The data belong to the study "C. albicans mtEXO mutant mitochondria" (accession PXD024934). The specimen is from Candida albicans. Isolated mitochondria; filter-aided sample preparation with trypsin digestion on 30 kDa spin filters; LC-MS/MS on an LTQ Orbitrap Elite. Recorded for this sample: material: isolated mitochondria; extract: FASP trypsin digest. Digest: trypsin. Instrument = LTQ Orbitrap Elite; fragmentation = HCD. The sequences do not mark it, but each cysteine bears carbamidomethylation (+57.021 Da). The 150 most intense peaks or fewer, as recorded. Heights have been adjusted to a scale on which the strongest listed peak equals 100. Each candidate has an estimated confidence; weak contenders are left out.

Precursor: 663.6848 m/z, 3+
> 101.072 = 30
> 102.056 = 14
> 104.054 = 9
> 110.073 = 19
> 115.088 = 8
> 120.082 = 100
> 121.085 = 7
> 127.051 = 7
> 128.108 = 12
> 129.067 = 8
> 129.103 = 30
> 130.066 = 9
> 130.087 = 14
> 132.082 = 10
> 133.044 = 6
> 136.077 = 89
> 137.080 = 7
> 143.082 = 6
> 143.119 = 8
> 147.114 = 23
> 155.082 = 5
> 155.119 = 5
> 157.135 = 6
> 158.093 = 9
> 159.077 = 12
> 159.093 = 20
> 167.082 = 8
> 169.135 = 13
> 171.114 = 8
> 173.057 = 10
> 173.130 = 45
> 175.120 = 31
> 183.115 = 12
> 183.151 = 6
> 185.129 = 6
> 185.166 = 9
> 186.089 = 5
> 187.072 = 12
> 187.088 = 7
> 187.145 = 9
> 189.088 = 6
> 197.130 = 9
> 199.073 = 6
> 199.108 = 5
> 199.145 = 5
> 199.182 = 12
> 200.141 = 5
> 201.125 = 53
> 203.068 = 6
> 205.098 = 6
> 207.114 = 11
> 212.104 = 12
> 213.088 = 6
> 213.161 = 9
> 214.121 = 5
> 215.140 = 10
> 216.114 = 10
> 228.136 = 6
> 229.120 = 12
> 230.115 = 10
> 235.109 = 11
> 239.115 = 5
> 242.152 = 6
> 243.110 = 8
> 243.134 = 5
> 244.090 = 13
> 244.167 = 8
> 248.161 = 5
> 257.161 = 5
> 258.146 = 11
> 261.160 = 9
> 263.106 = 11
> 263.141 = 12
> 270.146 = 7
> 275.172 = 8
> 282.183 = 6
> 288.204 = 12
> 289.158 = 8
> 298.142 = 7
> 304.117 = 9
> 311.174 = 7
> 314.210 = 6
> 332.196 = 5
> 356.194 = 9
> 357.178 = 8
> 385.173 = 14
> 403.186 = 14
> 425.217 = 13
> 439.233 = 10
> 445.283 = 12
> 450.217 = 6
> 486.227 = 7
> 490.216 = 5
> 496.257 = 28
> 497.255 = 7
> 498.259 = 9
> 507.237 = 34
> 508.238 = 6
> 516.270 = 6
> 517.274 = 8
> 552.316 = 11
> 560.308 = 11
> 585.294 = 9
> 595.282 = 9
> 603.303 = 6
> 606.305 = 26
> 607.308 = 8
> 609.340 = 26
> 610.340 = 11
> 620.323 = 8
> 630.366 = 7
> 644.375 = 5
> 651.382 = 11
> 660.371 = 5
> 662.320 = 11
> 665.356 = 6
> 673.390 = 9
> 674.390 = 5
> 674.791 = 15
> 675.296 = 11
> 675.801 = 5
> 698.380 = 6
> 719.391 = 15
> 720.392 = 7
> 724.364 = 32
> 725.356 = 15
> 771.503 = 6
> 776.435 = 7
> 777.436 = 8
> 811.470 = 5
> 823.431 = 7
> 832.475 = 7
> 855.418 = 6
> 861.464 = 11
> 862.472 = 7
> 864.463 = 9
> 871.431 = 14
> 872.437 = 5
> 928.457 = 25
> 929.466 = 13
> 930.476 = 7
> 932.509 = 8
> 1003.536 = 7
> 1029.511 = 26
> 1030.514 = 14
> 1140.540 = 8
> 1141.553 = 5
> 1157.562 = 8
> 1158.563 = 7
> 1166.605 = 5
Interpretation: GDPVNQLVYAASTLDGLQK
Conf.: 99%
Share of listed intensity explained: 19%; Bond coverage: 11 of 18; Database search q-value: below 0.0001; From protein: Mismatch repair ATPase (CAALFM_CR04120CA, A0A1D8PSP4); Position in protein: 421-439; Neutral mass: 1988.033 Da
What each peak is: 101.072 imm. Q, 129.103 y1-H2O, 130.087 y1-NH3, 136.077 imm. Y, 137.080 imm. Y M+1, 147.114 y1, 173.057 b2, 257.161 y2-H2O, 258.146 y2-NH3, 275.172 y2, 445.283 y4, 560.308 y5, 673.390 y6, 674.390 y6 M+1, 724.364 b7, 823.431 b8, 861.464 y8, 862.472 y8 M+1, 932.509 y9, 1003.536 y10, 1166.605 y11